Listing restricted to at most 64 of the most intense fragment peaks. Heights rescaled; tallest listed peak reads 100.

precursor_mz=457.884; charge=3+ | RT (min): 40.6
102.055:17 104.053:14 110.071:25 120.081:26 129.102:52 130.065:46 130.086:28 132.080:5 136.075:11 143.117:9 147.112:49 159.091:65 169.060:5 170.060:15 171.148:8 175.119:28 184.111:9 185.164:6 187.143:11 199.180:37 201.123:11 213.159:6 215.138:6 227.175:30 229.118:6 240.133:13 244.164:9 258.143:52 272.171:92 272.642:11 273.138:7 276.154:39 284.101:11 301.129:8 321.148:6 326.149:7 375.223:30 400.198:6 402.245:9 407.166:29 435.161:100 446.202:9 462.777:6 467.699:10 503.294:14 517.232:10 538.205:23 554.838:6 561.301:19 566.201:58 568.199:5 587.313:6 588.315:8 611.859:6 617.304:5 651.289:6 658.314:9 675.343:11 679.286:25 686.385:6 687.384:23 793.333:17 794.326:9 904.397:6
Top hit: EGEHMINWVEK (very strong, 99%)
Monoisotopic mass: 1370.6289 Da; Share of listed intensity explained: 52%; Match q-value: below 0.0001
Interpreted peaks: 147.11 y1, 276.15 y2, 375.22 y3, 561.30 y4, 675.34 y5, 129.10 y1-18, 130.09 y1-17, 258.14 y2-18, 272.64 y4-17(2+), 658.31 y5-17, 169.06 b2-18, 435.16 b4-18, 566.20 b5-18, 679.29 b6-18, 793.33 b7-18, 102.06 a1, 201.12 internal VE-28, 229.12 internal VE, 301.13 internal NW, 400.20 internal NWV, 104.05 immonium M, 110.07 immonium H, 159.09 immonium W

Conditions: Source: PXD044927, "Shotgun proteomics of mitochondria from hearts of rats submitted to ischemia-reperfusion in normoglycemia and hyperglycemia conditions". Taxonomy: Rattus norvegicus. Recorded for this sample: material: cardiac mitochondria; treatment: ex vivo ischemia-reperfusion; medium: hyperglycemic Krebs-Henseleit buffer. Digest: trypsin. Run on Q Exactive HF.